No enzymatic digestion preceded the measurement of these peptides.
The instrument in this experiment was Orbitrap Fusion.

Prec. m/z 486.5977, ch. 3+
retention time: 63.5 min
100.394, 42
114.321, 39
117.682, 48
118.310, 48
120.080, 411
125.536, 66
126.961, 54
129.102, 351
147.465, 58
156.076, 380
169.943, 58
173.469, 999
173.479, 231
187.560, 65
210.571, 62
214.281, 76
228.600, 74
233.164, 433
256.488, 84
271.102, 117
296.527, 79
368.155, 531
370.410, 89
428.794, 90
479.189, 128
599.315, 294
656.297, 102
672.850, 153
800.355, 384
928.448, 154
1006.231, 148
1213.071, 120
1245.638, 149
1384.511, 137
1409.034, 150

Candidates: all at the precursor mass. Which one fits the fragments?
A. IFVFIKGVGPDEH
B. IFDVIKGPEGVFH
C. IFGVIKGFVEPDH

It's C: IFGVIKGFVEPDH.

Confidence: secure, 99%
Peaks accounted for:
120.080	immonium F
156.076	y1
233.164	a2
271.102	y2
368.155	y3
479.189	y4-H2O
599.315	y11²⁺
672.850	y12²⁺
800.355	y7
928.448	y8